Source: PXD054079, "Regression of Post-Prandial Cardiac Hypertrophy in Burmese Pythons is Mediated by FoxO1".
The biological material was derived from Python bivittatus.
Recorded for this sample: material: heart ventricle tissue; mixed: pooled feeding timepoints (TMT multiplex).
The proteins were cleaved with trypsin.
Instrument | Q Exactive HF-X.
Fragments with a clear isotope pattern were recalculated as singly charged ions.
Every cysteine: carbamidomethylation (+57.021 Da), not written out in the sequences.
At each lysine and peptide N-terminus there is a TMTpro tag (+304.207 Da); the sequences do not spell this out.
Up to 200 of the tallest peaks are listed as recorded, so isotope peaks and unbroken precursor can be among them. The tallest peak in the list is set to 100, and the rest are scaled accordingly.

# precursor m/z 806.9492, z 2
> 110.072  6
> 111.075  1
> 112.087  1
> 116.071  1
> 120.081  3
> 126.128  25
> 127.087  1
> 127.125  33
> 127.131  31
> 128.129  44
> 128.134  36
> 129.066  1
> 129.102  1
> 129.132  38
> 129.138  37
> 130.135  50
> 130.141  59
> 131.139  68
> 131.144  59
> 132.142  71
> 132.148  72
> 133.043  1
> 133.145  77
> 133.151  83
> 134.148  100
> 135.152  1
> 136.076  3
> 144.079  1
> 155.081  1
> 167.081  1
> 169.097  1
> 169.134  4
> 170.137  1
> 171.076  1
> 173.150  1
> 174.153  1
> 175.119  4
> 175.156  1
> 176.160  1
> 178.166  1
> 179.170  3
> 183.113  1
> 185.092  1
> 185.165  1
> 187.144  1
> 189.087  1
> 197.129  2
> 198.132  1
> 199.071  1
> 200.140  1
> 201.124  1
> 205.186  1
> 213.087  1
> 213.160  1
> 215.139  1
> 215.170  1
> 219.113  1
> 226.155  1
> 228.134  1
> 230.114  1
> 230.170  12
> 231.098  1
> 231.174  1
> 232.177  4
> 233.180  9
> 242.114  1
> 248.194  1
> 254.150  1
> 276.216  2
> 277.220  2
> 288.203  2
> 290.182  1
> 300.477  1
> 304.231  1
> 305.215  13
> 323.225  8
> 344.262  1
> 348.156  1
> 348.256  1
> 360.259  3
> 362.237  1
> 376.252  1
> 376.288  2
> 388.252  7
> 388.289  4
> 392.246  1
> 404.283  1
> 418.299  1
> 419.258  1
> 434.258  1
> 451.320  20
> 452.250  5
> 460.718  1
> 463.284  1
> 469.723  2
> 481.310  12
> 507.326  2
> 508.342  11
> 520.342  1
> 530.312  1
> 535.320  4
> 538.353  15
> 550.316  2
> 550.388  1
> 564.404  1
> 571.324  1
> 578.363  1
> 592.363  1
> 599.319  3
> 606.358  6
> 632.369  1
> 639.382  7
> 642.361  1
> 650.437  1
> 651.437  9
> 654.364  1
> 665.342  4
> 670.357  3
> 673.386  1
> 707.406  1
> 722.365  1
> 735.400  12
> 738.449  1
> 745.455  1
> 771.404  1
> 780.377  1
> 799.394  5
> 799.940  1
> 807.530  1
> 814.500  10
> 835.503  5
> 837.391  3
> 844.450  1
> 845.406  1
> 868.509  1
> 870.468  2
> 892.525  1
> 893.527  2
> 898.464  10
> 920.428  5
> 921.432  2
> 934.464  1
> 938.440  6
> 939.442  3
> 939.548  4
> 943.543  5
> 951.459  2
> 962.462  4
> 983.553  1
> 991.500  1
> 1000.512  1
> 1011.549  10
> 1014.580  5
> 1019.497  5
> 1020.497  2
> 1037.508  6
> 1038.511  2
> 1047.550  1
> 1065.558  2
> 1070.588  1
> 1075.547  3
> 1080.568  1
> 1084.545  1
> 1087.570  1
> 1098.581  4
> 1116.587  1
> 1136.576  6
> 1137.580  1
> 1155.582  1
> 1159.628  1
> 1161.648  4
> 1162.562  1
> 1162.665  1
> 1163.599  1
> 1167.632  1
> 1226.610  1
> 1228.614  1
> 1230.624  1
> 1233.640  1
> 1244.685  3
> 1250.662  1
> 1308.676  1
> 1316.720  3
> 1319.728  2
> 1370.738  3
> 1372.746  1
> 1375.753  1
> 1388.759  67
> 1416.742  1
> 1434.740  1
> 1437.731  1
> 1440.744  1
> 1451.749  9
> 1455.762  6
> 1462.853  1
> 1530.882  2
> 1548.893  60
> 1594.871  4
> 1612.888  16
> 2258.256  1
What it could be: {"M[Oxidation]FAEYLSK": "99%"}
Monoisotopic mass: 1611.8828 Da | Intensity explained: 72% | Protein: Coatomer subunit epsilon (COPE, A0A9F2R7L5) | Location: 80-87 | Neutral mass: 1611.884 Da
Identified fragments: 451.320 -> y1, 538.353 -> y2, 651.437 -> y3, 814.500 -> y4, 943.543 -> y5, 1014.580 -> y6, 1161.648 -> y7, 452.250 -> b1, 599.319 -> b2, 670.357 -> b3, 799.394 -> b4, 962.462 -> b5, 1075.547 -> b6, 520.342 -> y2-H2O, 535.320 -> b2-CH4SO, 606.358 -> b3-CH4SO, 735.400 -> b4-CH4SO, 898.464 -> b5-CH4SO, 1011.549 -> b6-CH4SO, 1098.581 -> b7-CH4SO, 571.324 -> a2, 642.361 -> a3, 771.404 -> a4, 934.464 -> a5, 1047.550 -> a6, 1612.888 -> p, 120.081 -> imm. F, 136.076 -> imm. Y, 305.215 -> tag ion, 126.128 -> tag reporter, 127.125 -> tag reporter, 127.131 -> tag reporter, 128.129 -> tag reporter, 128.134 -> tag reporter, 129.132 -> tag reporter, 129.138 -> tag reporter, 130.135 -> tag reporter, 130.141 -> tag reporter, 131.139 -> tag reporter, 131.144 -> tag reporter, 132.142 -> tag reporter, 132.148 -> tag reporter, 133.145 -> tag reporter, 133.151 -> tag reporter, 134.148 -> tag reporter, 135.152 -> tag reporter